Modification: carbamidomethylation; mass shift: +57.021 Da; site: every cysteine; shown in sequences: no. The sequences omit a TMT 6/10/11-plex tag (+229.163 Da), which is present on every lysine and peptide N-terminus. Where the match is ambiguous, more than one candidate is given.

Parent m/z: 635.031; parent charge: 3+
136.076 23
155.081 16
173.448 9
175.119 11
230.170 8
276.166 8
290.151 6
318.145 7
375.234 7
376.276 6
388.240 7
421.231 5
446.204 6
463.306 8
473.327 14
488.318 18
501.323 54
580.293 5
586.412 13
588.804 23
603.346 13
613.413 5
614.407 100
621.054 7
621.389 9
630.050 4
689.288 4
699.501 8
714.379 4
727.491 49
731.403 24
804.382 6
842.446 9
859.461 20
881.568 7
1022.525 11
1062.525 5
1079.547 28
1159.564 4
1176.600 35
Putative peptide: TGLLLPGYQQDLVTR
Confidence: secure, 99%
Molecular formula: C83[13C]4H144N21[15N]O25; Monoisotopic mass: 1902.0778 Da; Explained intensity: 89%; Cleavages seen: 13 of 14
Peak annotations:
b4 614.41
b3 501.32
b5 727.49
y10 1176.60
y9 1079.55
y6 731.40
imm. Y 136.08
y10(2+) 588.80
y7 859.46
y4 488.32
internal PG 155.08
a3 473.33
a4 586.41
y5 603.35
y1 175.12
y8 1022.53
intact tag 230.17
y2 276.17
a5 699.50
b2 388.24
b7 881.57
y3 375.23
internal PGY 318.15
internal PGYQ 446.20
y9-NH3 1062.53
y10-NH3(2+) 580.29
y7-H2O(2+) 421.23
y10-NH3 1159.56
internal PGYQQD 689.29
y6-NH3 714.38

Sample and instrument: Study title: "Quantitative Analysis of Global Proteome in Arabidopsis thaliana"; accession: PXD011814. Sample from Arabidopsis thaliana. Conditions of this sample: material: seedling. The peptides result from digestion with trypsin. Measured on Q Exactive (HCD).